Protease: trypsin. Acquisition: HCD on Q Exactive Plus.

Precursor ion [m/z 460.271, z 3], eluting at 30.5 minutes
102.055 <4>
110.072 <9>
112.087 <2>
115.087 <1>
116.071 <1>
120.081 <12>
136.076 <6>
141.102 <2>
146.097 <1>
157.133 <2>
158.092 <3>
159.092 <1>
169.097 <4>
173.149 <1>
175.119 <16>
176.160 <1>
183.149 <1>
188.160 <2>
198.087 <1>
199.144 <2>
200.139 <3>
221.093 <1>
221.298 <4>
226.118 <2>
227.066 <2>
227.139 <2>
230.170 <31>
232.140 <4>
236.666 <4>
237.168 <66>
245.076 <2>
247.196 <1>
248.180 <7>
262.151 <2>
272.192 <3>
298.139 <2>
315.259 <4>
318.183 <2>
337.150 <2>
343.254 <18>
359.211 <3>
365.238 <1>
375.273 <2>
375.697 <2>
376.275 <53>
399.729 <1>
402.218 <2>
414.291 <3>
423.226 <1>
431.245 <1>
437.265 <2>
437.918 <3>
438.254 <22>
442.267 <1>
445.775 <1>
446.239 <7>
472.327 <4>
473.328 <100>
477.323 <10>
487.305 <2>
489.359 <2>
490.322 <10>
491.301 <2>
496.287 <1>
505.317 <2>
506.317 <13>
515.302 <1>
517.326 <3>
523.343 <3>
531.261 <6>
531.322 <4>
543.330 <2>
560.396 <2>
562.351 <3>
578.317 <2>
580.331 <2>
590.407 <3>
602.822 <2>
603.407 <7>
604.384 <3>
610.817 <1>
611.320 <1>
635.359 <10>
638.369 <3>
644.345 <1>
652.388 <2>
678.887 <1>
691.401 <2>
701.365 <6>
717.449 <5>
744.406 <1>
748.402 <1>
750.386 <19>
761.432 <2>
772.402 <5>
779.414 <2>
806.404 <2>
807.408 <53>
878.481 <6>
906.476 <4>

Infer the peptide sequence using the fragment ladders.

The precursor ion at m/z 460.271 carries charge 3+, so its neutral mass is 1377.791 Da.

Stepping through the b ions from the N-terminus, beginning from a proton (1.007):
b1 343.254: +342.247 = L/I with the terminal +229.16
b2 506.317: +163.063 = Y
b3 635.359: +129.042 = E
b4 750.386: +115.027 = D
b5 807.408: +57.022 = G
b6 906.476: +99.068 = V
MH+ - H2O - last b ion: 454.31 = perhaps K(+229.16) + P (order unknown)

Combined: [TMT6plex]-LYEDGV[454.31 Da]. These steps give only the mass of each gap. I and L are not distinguished.

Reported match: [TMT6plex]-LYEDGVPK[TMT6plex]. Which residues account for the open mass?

454.31 Da is PK[TMT6plex], whose residues add up to 454.311.
Total: 1377.791 Da calculated, 1377.791 Da from the precursor.

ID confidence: confident
Peaks accounted for: 473.328 (y2) | 237.168 (y2^2) | 376.275 (y1) | 807.408 (b5) | 230.170 (whole tag) | 750.386 (b4) | 343.254 (b1) | 506.317 (b2) | 635.359 (b3) | 136.076 (imm Y) | 878.481 (a6) | 102.055 (imm E) | 315.259 (a1) | 906.476 (b6) | 227.066 (ED-18 internal) | 245.076 (ED internal) | 779.414 (a5)